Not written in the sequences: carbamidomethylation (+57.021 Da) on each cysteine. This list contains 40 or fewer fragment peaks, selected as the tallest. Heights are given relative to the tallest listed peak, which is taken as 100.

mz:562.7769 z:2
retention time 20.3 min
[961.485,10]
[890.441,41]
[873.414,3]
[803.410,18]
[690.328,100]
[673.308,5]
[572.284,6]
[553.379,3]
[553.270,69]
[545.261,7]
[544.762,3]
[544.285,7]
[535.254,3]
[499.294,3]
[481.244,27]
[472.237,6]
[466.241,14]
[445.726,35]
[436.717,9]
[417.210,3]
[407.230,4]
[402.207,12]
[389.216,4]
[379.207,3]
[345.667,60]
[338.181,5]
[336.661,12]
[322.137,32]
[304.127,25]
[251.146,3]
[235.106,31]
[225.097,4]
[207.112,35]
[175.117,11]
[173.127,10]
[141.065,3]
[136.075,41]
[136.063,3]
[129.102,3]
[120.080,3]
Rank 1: YASIHSSGFR
Certainty: 99%
Modifications: none
Formula: C50H73N15O15
Calculated monoisotopic mass: 1123.5411 Da
Error: -1.6 ppm
Intensity explained: 94%
Measured neutral mass: 1123.539 Da
Peak identities: 120.080 (immonium F) | 136.075 (immonium Y) | 175.117 (y1+) | 207.112 (a2+) | 225.097 (internal HS) | 235.106 (b2+) | 251.146 (internal IH) | 304.127 (b3-H2O+) | 322.137 (b3+) | 336.661 (y6-H2O++) | 338.181 (internal SIH) | 345.667 (y6++) | 379.207 (y3+) | 402.207 (y7++) | 417.210 (b4-H2O+) | 436.717 (y8-H2O++) | 445.726 (y8++) | 466.241 (y4+) | 472.237 (y9-H2O++) | 481.244 (y9++) | 535.254 (y5-H2O+) | 544.285 (a5+) | 553.270 (y5+) | 572.284 (b5+) | 673.308 (y6-NH3+) | 690.328 (y6+) | 803.410 (y7+) | 873.414 (y8-NH3+) | 890.441 (y8+) | 961.485 (y9+)

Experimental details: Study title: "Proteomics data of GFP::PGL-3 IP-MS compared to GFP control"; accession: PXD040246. The sample was prepared from Caenorhabditis elegans. Proteins were proteolysed with trypsin. The measurements used Orbitrap Exploris 480 as the mass spectrometer and HCD for fragmentation.